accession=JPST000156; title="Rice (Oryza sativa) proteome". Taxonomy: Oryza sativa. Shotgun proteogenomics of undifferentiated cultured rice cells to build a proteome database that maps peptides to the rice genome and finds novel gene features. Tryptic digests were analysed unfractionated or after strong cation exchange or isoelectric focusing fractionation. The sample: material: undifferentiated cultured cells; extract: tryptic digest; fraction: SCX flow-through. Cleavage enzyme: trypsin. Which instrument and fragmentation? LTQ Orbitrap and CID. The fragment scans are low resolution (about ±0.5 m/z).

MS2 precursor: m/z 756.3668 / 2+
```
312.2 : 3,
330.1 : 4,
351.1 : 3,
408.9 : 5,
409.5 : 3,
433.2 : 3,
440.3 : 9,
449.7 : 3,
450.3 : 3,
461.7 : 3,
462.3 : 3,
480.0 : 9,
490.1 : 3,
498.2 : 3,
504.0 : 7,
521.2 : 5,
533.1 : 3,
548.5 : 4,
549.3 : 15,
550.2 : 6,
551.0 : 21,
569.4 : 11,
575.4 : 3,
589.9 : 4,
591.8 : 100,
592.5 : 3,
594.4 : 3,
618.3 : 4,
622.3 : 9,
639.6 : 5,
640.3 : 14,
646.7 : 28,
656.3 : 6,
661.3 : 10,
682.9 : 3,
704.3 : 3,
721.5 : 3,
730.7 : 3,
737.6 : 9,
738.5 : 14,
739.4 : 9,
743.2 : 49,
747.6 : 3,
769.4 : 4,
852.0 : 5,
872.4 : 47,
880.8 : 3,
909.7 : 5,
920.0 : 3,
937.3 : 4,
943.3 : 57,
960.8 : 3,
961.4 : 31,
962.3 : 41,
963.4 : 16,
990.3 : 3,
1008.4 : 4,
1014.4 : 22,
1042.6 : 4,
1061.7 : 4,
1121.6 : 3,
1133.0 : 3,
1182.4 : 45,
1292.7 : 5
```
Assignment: EAEPAAAEPAAEEVK
Probability correct: 99%
Formula: C64H102N16O26
Calculated monoisotopic mass: 1510.7151 Da
Mass error: +2.6 ppm
Share of listed intensity explained: 57%
Source protein: Os09g0484200 protein (Os09g0484200, Q0J0T7)
Protein positions: 61-75
Organism: Oryza sativa
Order not shown by the fragments: E1-A2, P4-A5, P9-A10, E12-K15
Explained peaks:
- 330.1: b3
- 480.0: b5-18
- 498.2: b5
- 504.0: y4
- 551.0: b6-18
- 569.4: b6
- 575.4: y5
- 591.8: y12^2+
- 622.3: b7-18
- 640.3: b7
- 656.3: y13^2+
- 743.2: y7
- 872.4: y8
- 937.3: b10
- 943.3: y9
- 990.3: b11-18
- 1008.4: b11
- 1014.4: y10
- 1182.4: y12